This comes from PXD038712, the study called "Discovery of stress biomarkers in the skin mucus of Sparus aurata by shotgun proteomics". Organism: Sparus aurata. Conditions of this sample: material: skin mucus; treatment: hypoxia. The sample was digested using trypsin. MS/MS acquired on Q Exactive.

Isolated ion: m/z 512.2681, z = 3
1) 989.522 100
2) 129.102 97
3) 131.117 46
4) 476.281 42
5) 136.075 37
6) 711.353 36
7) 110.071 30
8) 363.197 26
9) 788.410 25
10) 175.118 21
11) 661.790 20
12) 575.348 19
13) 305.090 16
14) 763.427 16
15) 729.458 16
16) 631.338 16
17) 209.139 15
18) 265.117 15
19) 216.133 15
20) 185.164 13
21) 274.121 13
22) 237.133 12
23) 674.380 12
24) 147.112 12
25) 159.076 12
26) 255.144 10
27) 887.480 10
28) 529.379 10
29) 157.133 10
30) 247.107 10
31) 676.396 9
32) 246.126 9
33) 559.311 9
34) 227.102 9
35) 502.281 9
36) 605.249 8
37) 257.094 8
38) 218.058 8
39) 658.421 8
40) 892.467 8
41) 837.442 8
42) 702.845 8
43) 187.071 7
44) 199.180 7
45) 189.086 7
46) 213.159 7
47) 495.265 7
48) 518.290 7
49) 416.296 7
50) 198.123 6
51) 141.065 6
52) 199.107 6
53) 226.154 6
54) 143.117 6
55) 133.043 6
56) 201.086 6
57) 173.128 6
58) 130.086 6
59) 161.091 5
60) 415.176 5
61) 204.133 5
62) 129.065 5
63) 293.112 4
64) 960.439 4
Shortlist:
#1 LC(+57.02)GSKPESTVITSR, probability 0.99
Calculated monoisotopic mass: 1533.7821 Da; Error: +0.2 ppm; Neutral mass: 1533.782 Da; Order taken from the database: G3-S4, T12-S13
Labelled peaks: {"175.12": "y1", "363.20": "y3", "476.28": "y4", "575.35": "y5", "676.40": "y6", "763.43": "y7", "892.47": "y8", "989.52": "y9", "495.27": "y9++", "559.31": "y10++", "631.34": "y12++", "711.35": "y13++", "274.12": "b2", "960.44": "b9", "702.85": "y13-NH3++", "246.13": "a2", "305.09": "internal C(+57.02)GS", "133.04": "C(cam) immonium"}